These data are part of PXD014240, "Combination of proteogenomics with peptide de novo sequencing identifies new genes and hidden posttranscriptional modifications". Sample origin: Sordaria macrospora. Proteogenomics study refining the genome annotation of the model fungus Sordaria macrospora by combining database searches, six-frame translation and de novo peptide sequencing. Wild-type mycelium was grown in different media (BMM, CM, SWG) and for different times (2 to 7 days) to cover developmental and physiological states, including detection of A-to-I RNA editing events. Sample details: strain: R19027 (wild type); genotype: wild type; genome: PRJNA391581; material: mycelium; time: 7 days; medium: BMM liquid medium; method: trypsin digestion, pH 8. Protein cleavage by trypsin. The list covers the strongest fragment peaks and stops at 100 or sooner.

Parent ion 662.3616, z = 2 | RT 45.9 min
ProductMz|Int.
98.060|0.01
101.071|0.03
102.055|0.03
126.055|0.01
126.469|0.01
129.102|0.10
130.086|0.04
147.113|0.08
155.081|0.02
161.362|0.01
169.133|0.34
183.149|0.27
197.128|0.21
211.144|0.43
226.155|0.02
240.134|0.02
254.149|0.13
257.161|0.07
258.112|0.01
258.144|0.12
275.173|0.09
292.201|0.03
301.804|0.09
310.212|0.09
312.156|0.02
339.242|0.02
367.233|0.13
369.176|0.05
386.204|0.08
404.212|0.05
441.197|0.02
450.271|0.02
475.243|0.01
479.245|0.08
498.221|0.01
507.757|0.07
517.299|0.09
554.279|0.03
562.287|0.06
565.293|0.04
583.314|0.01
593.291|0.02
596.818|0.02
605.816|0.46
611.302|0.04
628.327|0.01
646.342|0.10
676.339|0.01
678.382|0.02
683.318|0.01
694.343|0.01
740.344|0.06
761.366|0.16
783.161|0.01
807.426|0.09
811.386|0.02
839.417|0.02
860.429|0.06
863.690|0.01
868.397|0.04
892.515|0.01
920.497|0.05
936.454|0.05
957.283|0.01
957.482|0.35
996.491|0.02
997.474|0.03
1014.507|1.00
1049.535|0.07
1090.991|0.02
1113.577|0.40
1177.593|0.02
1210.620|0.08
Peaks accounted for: 1014.507: y9; 605.816: y11++; 211.144: b2; 1113.577: y10; 957.482: y8; 169.133: internal PV-CO; 183.149: a2; 197.128: internal PV; 761.366: y6; 254.149: internal PVG; 367.233: b4; 258.144: y2-NH3; 646.342: y5; 129.102: y1-H2O; 310.212: b3; 807.426: b8; 275.173: y2; 517.299: y4; 147.113: y1; 386.204: y3-H2O; 1210.620: y11; 479.245: y8++; 257.161: y2-H2O; 507.757: y9++; 1049.535: b10; 860.429: y7; 404.212: y3; 369.176: internal GPVD; 920.497: b9; 565.293: internal PVGPVD; 130.086: y1-NH3; 554.279: internal PVDEI; 292.201: b3-H2O; 102.055: Imm-E; 997.474: y9-NH3; 101.071: Imm-Q; 441.197: internal PVDE; 678.382: b7; 996.491: y9-H2O; 596.818: y11-H2O++; 155.081: internal GP; 450.271: internal PVGPV; 1177.593: b11; 312.156: internal PVD; 892.515: a9; 628.327: y5-H2O
Peptide call: LPVGPVDEIEQK [very strong, 99%]
Mods: none | Calculated monoisotopic mass: 1322.7082 Da | Precursor mass error: +0.4 ppm | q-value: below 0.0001 | Taxon: Sordaria macrospora | Measured neutral mass: 1322.709 Da | Termini: one end was not made by the enzyme | Order not shown by the fragments: none